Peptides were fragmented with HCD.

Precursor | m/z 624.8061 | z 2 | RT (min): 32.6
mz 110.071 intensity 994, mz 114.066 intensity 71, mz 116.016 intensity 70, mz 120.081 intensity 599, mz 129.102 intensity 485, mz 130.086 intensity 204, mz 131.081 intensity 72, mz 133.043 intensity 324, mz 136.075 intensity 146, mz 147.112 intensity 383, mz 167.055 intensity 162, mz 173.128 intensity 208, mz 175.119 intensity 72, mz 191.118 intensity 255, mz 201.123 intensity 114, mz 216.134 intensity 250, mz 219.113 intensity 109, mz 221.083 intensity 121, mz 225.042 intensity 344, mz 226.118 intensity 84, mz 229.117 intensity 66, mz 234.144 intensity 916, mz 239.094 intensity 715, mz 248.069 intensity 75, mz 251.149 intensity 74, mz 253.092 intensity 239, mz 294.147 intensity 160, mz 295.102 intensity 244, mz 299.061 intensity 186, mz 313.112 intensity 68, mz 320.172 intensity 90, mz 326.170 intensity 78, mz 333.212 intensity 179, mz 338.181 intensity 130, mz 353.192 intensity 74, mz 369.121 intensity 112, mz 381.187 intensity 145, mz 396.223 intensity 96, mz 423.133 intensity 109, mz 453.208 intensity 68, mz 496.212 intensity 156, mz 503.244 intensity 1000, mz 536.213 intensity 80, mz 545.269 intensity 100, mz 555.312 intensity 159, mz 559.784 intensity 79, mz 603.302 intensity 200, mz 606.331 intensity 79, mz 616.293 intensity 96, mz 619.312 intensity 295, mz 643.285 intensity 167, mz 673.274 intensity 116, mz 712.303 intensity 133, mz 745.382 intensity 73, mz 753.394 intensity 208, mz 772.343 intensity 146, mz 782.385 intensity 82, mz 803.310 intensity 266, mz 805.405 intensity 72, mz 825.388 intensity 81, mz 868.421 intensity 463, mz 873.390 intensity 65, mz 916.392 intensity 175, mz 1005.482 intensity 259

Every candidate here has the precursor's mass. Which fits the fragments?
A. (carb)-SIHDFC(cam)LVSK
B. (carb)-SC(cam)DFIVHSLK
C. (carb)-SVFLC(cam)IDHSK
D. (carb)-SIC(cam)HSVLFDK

A ((carb)-SIHDFC(cam)LVSK). b and y ions matched in the spectrum: 14 for A, 2 for B, 3 for C and 4 for D.

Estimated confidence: 0.99
Annotated peaks: 147.112 (y1), 234.144 (y2), 333.212 (y3), 606.331 (y5), 753.394 (y6), 868.421 (y7), 1005.482 (y8), 503.244 (y8 2+), 559.784 (y9 2+), 381.187 (b3), 496.212 (b4), 643.285 (b5), 803.310 (b6), 916.392 (b7), 129.102 (y1-H2O), 130.086 (y1-NH3), 226.118 (b2-H2O), 216.134 (a2), 353.192 (a3), 616.293 (prec-NH3 2+), 251.149 (internal IH), 253.092 (internal HD), 423.133 (internal DFC(cam)), 536.213 (internal DFC(cam)L), 110.071 (immonium H), 120.081 (immonium F), 133.043 (immonium C(cam))